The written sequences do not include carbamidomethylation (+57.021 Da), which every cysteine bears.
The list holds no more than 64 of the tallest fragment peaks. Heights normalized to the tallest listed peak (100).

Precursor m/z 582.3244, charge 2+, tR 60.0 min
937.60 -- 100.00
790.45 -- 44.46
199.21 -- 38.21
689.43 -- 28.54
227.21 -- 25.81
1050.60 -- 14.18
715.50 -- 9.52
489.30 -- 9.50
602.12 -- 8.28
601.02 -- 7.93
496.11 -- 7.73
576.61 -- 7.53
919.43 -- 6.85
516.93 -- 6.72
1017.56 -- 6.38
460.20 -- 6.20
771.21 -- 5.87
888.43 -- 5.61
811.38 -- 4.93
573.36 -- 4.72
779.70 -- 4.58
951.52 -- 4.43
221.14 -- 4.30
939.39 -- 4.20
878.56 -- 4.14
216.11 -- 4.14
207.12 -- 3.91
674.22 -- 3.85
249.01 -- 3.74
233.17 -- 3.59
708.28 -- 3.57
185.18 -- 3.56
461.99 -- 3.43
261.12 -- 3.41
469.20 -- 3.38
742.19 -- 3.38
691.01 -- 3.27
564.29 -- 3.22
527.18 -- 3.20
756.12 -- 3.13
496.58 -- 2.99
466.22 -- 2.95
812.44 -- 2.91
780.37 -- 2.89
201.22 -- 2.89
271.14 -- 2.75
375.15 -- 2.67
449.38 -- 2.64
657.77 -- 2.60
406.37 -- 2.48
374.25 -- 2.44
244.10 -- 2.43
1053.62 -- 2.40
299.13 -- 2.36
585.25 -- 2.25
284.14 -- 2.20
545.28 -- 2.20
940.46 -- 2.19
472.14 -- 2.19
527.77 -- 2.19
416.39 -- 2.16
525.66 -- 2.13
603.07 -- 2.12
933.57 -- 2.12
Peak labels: 375.15: y3 | 489.30: y4 | 689.43: y6 | 790.45: y7 | 937.60: y8 | 1050.60: y9 | 227.21: b2 | 374.25: b3 | 919.43: y8-H2O | 199.21: a2
Candidate sequences:
1. ILFTSLNAER, near certain, 99%
PTMs: none | Chemical formula: C52H86N14O16 | Precursor error: -0.3 ppm | Explained intensity: 57% | Bonds covered: 6 of 9 | From protein: Ataxin-10 (Atxn10, P28658) | Species: Mus musculus | Termini: one end was not made by the enzyme | Stretches of unproven order: S5-L6, A8-R10

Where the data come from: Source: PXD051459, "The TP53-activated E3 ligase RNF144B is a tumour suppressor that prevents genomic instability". Sample organism: Mus musculus. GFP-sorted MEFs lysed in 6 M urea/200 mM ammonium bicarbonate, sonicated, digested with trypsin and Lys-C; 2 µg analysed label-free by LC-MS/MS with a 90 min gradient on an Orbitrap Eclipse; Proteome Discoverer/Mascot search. Sample conditions: material: oncogene-expressing (E1A, HRas G12V) mouse embryonic fibroblasts; genotype: control shRNA (Renilla); medium: DMEM with 10% FBS. Digestion protease: trypsin. Tandem mass spectra were obtained on Orbitrap Eclipse by means of HCD fragmentation. Expect fragment mass errors of up to 0.5 m/z.